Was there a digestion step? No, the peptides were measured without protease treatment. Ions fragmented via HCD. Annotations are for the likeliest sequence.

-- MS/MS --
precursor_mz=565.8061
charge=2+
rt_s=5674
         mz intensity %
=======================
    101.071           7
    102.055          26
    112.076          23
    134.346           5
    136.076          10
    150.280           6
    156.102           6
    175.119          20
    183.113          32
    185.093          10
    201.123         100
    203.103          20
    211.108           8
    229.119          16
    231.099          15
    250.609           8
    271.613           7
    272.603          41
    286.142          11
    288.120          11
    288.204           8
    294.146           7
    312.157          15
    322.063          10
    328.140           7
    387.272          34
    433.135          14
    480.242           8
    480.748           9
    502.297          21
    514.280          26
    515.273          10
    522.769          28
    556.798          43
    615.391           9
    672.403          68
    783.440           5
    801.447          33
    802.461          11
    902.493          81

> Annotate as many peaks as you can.
y(1) +R at 175.12, y(2) +L at 288.20, y(3) +V at 387.27, y(4) +D at 502.30, y(6) +GL at 672.40, y(7) +E at 801.45, y(8) +T at 902.49, b(2) +EV at 229.12, y(7)-H2O at 783.44, b(2)-H2O at 211.11, b(3)-H2O at 312.16, a(1) at 102.06, a(2) at 201.12, prec-H2O++ at 556.80, int. TE-CO at 203.10, int. TE at 231.10, int. GLD at 286.14, int. TEG at 288.12

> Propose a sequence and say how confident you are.
EVTEGLDVLR
Match probability: 0.99
Close rivals: none in contention